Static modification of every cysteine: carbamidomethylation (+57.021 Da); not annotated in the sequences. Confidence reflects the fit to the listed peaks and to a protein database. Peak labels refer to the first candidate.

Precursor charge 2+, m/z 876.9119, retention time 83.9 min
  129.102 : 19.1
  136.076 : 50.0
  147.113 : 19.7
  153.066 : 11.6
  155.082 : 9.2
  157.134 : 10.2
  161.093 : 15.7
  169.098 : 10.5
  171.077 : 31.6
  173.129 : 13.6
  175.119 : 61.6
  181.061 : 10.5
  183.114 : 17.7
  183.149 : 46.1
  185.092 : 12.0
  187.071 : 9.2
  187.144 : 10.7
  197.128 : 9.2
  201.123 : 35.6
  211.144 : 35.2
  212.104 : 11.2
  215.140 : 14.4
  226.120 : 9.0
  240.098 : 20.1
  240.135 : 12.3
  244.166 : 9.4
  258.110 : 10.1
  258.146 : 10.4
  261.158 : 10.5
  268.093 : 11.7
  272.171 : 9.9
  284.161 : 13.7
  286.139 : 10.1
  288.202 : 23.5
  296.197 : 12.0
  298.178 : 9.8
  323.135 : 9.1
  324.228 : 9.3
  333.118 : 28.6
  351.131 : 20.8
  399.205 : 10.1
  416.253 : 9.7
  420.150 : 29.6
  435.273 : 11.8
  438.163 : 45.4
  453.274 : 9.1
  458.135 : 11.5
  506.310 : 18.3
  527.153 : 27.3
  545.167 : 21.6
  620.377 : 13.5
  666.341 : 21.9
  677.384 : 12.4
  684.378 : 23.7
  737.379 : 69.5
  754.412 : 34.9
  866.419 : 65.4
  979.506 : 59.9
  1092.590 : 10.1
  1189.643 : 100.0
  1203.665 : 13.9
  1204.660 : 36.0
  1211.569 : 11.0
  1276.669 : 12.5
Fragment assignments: y1+ 175.119, y2+ 288.202, y3+ 435.273, y4+ 506.310, y5+ 666.341, y6+ 737.379, y7+ 866.419, y8+ 979.506, y9+ 1092.590, y10+ 1189.643, y11+ 1276.669, int TSP 286.139, int SPL 298.178, int PLL 324.228, int PLLE 453.274
Best hit: QCSTSPLLEACAFLR
Conf.: confident
Modified residues: only the fixed ones | Chemical formula: C74H121N21O24S2 | Theoretical neutral mass: 1751.8335 Da | Mass error: -13.8 ppm | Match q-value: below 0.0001 | From protein: Lactotransferrin (LTF, A0ABI7ZH21) | Location: 693-707

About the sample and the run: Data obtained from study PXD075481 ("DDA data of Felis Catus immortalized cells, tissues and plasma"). Species sampled: Felis catus. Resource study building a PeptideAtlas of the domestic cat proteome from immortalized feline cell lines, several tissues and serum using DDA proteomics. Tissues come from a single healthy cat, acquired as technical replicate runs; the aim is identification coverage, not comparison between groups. Tissue homogenized in 8 M urea, reduced (TCEP), alkylated (iodoacetamide), trypsin digested, C18 cleaned; nanoLC DDA on Q Exactive HF, mostly 4 h gradients, three replicate runs per tissue. Sample conditions: material: brain tissue; health: healthy. Enzyme: trypsin. How were the spectra acquired? On Q Exactive HF, using HCD.